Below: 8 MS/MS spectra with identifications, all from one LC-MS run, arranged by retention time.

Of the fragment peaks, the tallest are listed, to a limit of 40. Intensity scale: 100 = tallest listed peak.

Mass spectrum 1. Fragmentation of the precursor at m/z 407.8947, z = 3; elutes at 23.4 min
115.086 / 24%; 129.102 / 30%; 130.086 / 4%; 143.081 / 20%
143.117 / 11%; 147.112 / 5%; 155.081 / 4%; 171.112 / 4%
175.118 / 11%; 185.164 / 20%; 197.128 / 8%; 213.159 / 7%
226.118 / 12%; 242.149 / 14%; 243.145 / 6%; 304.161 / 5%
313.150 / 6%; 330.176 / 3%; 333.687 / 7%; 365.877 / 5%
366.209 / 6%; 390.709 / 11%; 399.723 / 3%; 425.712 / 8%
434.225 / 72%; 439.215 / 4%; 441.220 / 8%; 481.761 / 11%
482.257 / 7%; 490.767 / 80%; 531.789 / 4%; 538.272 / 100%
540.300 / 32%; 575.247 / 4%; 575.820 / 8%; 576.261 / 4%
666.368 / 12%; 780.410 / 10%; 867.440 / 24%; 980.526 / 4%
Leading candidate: AAVLSNKPHER [99%]
Peak annotations:
115.086 / 24% (a2+); 129.102 / 30% (unknown); 130.086 / 4% (unknown); 143.081 / 20% (b2+)
143.117 / 11% (internal AV-CO); 147.112 / 5% (unknown); 155.081 / 4% (unknown); 171.112 / 4% (internal AV)
175.118 / 11% (y1+); 185.164 / 20% (internal VL-CO); 197.128 / 8% (unknown); 213.159 / 7% (internal VL)
226.118 / 12% (unknown); 242.149 / 14% (b3+); 243.145 / 6% (internal NK); 304.161 / 5% (y2+)
313.150 / 6% (unknown); 330.176 / 3% (internal SNK); 333.687 / 7% (y5++); 365.877 / 5% (unknown)
366.209 / 6% (unknown); 390.709 / 11% (y6++); 399.723 / 3% (unknown); 425.712 / 8% (y7-NH3++)
434.225 / 72% (y7++); 439.215 / 4% (unknown); 441.220 / 8% (y3+); 481.761 / 11% (y8-H2O++)
482.257 / 7% (y8-NH3++); 490.767 / 80% (y8++); 531.789 / 4% (y9-NH3++); 538.272 / 100% (y4+)
540.300 / 32% (y9++); 575.247 / 4% (unknown); 575.820 / 8% (y10++); 576.261 / 4% (unknown)
666.368 / 12% (y5+); 780.410 / 10% (y6+); 867.440 / 24% (y7+); 980.526 / 4% (y8+)

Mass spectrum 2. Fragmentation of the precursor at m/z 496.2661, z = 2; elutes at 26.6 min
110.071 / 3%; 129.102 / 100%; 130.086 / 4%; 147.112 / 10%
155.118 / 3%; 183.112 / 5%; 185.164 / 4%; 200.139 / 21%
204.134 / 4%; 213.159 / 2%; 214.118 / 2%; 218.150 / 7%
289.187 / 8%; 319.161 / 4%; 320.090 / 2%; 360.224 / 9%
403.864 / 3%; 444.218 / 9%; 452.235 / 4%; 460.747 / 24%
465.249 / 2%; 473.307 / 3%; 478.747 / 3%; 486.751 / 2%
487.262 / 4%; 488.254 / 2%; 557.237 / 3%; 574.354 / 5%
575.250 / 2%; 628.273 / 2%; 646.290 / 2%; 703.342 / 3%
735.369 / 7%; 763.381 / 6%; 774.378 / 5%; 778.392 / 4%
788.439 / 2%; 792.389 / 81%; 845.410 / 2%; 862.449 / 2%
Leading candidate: AKGC[+58.0055]TIAAAK [90%]
Peak annotations:
110.071 / 3% (unknown); 129.102 / 100% (y1-H2O+); 130.086 / 4% (y1-NH3+); 147.112 / 10% (y1+)
155.118 / 3% (unknown); 183.112 / 5% (b2-NH3+); 185.164 / 4% (unknown); 200.139 / 21% (b2+)
204.134 / 4% (unknown); 213.159 / 2% (unknown); 214.118 / 2% (internal AAA); 218.150 / 7% (y2+)
289.187 / 8% (y3+); 319.161 / 4% (unknown); 320.090 / 2% (internal GC[+58.0055]T); 360.224 / 9% (y4+)
403.864 / 3% (unknown); 444.218 / 9% (unknown); 452.235 / 4% (y9-NH3++); 460.747 / 24% (y9++)
465.249 / 2% (unknown); 473.307 / 3% (y5+); 478.747 / 3% (unknown); 486.751 / 2% (unknown)
487.262 / 4% (precursor-H2O++); 488.254 / 2% (unknown); 557.237 / 3% (unknown); 574.354 / 5% (y6+)
575.250 / 2% (unknown); 628.273 / 2% (unknown); 646.290 / 2% (unknown); 703.342 / 3% (b7+)
735.369 / 7% (y7+); 763.381 / 6% (unknown); 774.378 / 5% (b8+); 778.392 / 4% (unknown)
788.439 / 2% (unknown); 792.389 / 81% (y8+); 845.410 / 2% (b9+); 862.449 / 2% (unknown)

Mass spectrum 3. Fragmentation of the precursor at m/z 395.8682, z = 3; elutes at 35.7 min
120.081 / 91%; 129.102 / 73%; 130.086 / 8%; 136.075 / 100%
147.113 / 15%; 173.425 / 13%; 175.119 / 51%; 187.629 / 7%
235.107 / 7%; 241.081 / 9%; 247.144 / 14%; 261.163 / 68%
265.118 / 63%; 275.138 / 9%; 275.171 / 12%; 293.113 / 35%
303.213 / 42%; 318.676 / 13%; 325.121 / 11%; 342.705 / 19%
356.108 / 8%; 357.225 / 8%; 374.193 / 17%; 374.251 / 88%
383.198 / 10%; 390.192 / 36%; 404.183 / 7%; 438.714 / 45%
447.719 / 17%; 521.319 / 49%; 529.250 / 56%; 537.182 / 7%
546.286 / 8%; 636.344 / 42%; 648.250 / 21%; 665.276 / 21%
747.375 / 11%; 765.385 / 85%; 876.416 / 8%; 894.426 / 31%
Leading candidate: KYEEDFAKR [99%]
Peak annotations:
120.081 / 91% (imm(F)); 129.102 / 73% (unknown); 130.086 / 8% (unknown); 136.075 / 100% (imm(Y))
147.113 / 15% (unknown); 173.425 / 13% (unknown); 175.119 / 51% (y1+); 187.629 / 7% (y3++)
235.107 / 7% (unknown); 241.081 / 9% (unknown); 247.144 / 14% (unknown); 261.163 / 68% (y4++)
265.118 / 63% (internal YE-CO); 275.138 / 9% (b2-NH3+); 275.171 / 12% (unknown); 293.113 / 35% (internal YE)
303.213 / 42% (y2+); 318.676 / 13% (y5++); 325.121 / 11% (unknown); 342.705 / 19% (unknown)
356.108 / 8% (unknown); 357.225 / 8% (y3-NH3+); 374.193 / 17% (y6-H2O++); 374.251 / 88% (y3+)
383.198 / 10% (y6++); 390.192 / 36% (precursor-NH3+++); 404.183 / 7% (b3-NH3+); 438.714 / 45% (y7-H2O++)
447.719 / 17% (y7++); 521.319 / 49% (y4+); 529.250 / 56% (y8++); 537.182 / 7% (internal YEED)
546.286 / 8% (unknown); 636.344 / 42% (y5+); 648.250 / 21% (b5-NH3+); 665.276 / 21% (b5+)
747.375 / 11% (y6-H2O+); 765.385 / 85% (y6+); 876.416 / 8% (y7-H2O+); 894.426 / 31% (y7+)

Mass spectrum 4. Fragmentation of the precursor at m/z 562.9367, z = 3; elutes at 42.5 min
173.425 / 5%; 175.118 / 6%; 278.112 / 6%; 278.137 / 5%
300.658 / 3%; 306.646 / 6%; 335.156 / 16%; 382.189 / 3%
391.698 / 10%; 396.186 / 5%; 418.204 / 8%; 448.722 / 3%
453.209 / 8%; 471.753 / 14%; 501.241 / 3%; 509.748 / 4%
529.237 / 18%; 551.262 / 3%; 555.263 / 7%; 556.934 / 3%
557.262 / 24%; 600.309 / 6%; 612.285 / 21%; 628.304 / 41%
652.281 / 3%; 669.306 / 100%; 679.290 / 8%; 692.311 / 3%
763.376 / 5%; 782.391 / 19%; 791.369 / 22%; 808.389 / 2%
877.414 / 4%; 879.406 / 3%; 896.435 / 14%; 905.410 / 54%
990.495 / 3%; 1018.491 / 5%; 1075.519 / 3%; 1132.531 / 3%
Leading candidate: GREGEVYNIGGHNER [99%]
Peak annotations:
173.425 / 5% (unknown); 175.118 / 6% (y1+); 278.112 / 6% (internal YN); 278.137 / 5% (y4++)
300.658 / 3% (unknown); 306.646 / 6% (y5++); 335.156 / 16% (y6++); 382.189 / 3% (unknown)
391.698 / 10% (y7++); 396.186 / 5% (b7++); 418.204 / 8% (y3+); 448.722 / 3% (y8++)
453.209 / 8% (b8++); 471.753 / 14% (unknown); 501.241 / 3% (b9-NH3++); 509.748 / 4% (b9++)
529.237 / 18% (b5+); 551.262 / 3% (unknown); 555.263 / 7% (y4+); 556.934 / 3% (precursor-H2O+++)
557.262 / 24% (precursor-NH3+++); 600.309 / 6% (a6+); 612.285 / 21% (y5+); 628.304 / 41% (b6+)
652.281 / 3% (y6-NH3+); 669.306 / 100% (y6+); 679.290 / 8% (unknown); 692.311 / 3% (unknown)
763.376 / 5% (a7+); 782.391 / 19% (y7+); 791.369 / 22% (b7+); 808.389 / 2% (unknown)
877.414 / 4% (a8+); 879.406 / 3% (y8-NH3+); 896.435 / 14% (y8+); 905.410 / 54% (b8+)
990.495 / 3% (a9+); 1018.491 / 5% (b9+); 1075.519 / 3% (b10+); 1132.531 / 3% (b11+)

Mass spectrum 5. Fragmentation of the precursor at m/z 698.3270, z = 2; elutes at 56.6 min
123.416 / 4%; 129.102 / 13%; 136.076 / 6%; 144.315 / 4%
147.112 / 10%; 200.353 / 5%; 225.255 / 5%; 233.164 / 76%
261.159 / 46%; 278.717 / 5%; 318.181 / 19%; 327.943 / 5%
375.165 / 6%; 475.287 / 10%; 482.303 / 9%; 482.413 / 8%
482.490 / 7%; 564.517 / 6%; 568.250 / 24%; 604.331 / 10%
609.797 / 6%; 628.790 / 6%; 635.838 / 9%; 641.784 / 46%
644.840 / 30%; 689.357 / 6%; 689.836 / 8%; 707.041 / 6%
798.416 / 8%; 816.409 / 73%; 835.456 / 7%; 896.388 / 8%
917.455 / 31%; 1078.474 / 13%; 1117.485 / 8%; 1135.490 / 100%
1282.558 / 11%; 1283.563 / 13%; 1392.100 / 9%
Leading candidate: IFGC[+58.0055]TPDEAKEK [90%]
Peak annotations:
123.416 / 4% (unknown); 129.102 / 13% (y1-H2O+); 136.076 / 6% (unknown); 144.315 / 4% (unknown)
147.112 / 10% (y1+); 200.353 / 5% (unknown); 225.255 / 5% (unknown); 233.164 / 76% (a2+)
261.159 / 46% (b2+); 278.717 / 5% (unknown); 318.181 / 19% (b3+); 327.943 / 5% (unknown)
375.165 / 6% (unknown); 475.287 / 10% (y4+); 482.303 / 9% (unknown); 482.413 / 8% (unknown)
482.490 / 7% (unknown); 564.517 / 6% (unknown); 568.250 / 24% (y10++); 604.331 / 10% (y5+)
609.797 / 6% (unknown); 628.790 / 6% (unknown); 635.838 / 9% (unknown); 641.784 / 46% (y11++)
644.840 / 30% (unknown); 689.357 / 6% (unknown); 689.836 / 8% (unknown); 707.041 / 6% (unknown)
798.416 / 8% (unknown); 816.409 / 73% (y7+); 835.456 / 7% (unknown); 896.388 / 8% (unknown)
917.455 / 31% (y8+); 1078.474 / 13% (y9+); 1117.485 / 8% (y10-H2O+); 1135.490 / 100% (y10+)
1282.558 / 11% (y11+); 1283.563 / 13% (y11+ isotope); 1392.100 / 9% (unknown)

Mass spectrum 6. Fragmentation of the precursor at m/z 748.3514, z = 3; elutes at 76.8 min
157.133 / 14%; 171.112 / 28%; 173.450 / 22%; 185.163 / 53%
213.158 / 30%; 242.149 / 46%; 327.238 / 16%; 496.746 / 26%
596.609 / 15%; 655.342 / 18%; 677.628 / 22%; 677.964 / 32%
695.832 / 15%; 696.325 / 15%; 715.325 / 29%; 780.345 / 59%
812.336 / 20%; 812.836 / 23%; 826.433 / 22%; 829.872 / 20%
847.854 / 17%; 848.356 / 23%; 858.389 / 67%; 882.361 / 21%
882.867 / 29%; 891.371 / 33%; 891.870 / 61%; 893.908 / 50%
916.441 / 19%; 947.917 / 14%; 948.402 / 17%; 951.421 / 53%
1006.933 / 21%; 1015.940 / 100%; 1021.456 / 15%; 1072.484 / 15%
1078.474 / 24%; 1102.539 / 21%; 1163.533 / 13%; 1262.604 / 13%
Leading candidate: VLEDAGVYKC[+58.0055]DEAGREAFGR [90%]
Peak annotations:
157.133 / 14% (unknown); 171.112 / 28% (unknown); 173.450 / 22% (unknown); 185.163 / 53% (a2+)
213.158 / 30% (b2+); 242.149 / 46% (unknown); 327.238 / 16% (unknown); 496.746 / 26% (y9++)
596.609 / 15% (unknown); 655.342 / 18% (unknown); 677.628 / 22% (y18+++); 677.964 / 32% (y18+++ isotope)
695.832 / 15% (unknown); 696.325 / 15% (unknown); 715.325 / 29% (y19+++); 780.345 / 59% (y13++)
812.336 / 20% (unknown); 812.836 / 23% (unknown); 826.433 / 22% (unknown); 829.872 / 20% (y14++)
847.854 / 17% (unknown); 848.356 / 23% (unknown); 858.389 / 67% (y15++); 882.361 / 21% (unknown)
882.867 / 29% (unknown); 891.371 / 33% (unknown); 891.870 / 61% (unknown); 893.908 / 50% (y16++)
916.441 / 19% (unknown); 947.917 / 14% (unknown); 948.402 / 17% (unknown); 951.421 / 53% (y17++)
1006.933 / 21% (y18-H2O++); 1015.940 / 100% (y18++); 1021.456 / 15% (unknown); 1072.484 / 15% (y19++)
1078.474 / 24% (unknown); 1102.539 / 21% (unknown); 1163.533 / 13% (unknown); 1262.604 / 13% (unknown)

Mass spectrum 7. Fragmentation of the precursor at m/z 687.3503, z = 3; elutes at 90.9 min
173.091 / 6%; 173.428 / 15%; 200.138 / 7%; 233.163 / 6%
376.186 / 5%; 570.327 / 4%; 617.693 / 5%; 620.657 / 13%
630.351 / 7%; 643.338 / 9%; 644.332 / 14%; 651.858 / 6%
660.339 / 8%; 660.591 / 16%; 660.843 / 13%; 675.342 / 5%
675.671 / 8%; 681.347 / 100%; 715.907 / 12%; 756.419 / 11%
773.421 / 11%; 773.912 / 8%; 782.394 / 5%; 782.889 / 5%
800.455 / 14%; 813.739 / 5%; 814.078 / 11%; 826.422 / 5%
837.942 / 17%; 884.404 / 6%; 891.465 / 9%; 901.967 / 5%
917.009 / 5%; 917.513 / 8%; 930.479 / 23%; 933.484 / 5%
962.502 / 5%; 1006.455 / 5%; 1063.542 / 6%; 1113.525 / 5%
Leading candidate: EAGQEDKYRQVLEEIPR [99%]
Peak annotations:
173.091 / 6% (a2+); 173.428 / 15% (unknown); 200.138 / 7% (unknown); 233.163 / 6% (unknown)
376.186 / 5% (unknown); 570.327 / 4% (y9++); 617.693 / 5% (unknown); 620.657 / 13% (y15+++)
630.351 / 7% (unknown); 643.338 / 9% (y5+); 644.332 / 14% (y16+++); 651.858 / 6% (y10++)
660.339 / 8% (unknown); 660.591 / 16% (unknown); 660.843 / 13% (unknown); 675.342 / 5% (unknown)
675.671 / 8% (unknown); 681.347 / 100% (precursor-H2O+++); 715.907 / 12% (y11++); 756.419 / 11% (y6+)
773.421 / 11% (y12++); 773.912 / 8% (unknown); 782.394 / 5% (unknown); 782.889 / 5% (unknown)
800.455 / 14% (unknown); 813.739 / 5% (unknown); 814.078 / 11% (unknown); 826.422 / 5% (unknown)
837.942 / 17% (y13++); 884.404 / 6% (unknown); 891.465 / 9% (unknown); 901.967 / 5% (y14++)
917.009 / 5% (unknown); 917.513 / 8% (unknown); 930.479 / 23% (y15++); 933.484 / 5% (unknown)
962.502 / 5% (unknown); 1006.455 / 5% (unknown); 1063.542 / 6% (unknown); 1113.525 / 5% (unknown)

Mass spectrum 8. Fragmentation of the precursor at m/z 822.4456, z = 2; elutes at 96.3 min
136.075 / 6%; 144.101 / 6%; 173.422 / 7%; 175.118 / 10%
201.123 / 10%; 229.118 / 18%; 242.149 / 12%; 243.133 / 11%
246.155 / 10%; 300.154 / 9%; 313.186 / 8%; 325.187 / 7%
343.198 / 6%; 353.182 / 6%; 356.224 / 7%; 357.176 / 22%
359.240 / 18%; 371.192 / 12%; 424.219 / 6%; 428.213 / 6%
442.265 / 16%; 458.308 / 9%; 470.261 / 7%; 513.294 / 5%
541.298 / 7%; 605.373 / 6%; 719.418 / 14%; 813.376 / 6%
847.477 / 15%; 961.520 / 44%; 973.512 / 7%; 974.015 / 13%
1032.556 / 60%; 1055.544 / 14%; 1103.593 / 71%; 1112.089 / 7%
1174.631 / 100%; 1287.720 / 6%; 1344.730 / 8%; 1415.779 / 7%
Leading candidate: VEAGIAAANQNFVLAR [99%]
Peak annotations:
136.075 / 6% (unknown); 144.101 / 6% (unknown); 173.422 / 7% (unknown); 175.118 / 10% (y1+)
201.123 / 10% (a2+); 229.118 / 18% (b2+); 242.149 / 12% (internal AGI); 243.133 / 11% (unknown)
246.155 / 10% (y2+); 300.154 / 9% (b3+); 313.186 / 8% (internal AGIA); 325.187 / 7% (unknown)
343.198 / 6% (unknown); 353.182 / 6% (unknown); 356.224 / 7% (unknown); 357.176 / 22% (b4+)
359.240 / 18% (y3+); 371.192 / 12% (internal EAGI); 424.219 / 6% (unknown); 428.213 / 6% (unknown)
442.265 / 16% (a5+); 458.308 / 9% (y4+); 470.261 / 7% (b5+); 513.294 / 5% (unknown)
541.298 / 7% (b6+); 605.373 / 6% (y5+); 719.418 / 14% (y6+); 813.376 / 6% (unknown)
847.477 / 15% (y7+); 961.520 / 44% (y8+); 973.512 / 7% (unknown); 974.015 / 13% (unknown)
1032.556 / 60% (y9+); 1055.544 / 14% (unknown); 1103.593 / 71% (y10+); 1112.089 / 7% (unknown)
1174.631 / 100% (y11+); 1287.720 / 6% (y12+); 1344.730 / 8% (y13+); 1415.779 / 7% (y14+)

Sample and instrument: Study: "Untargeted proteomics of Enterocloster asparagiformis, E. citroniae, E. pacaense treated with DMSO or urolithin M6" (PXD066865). Recorded for this sample: material: cell lysate; treatment: vehicle (DMSO); time: 4 h. The digestion used trypsin. Instrument = Orbitrap Fusion.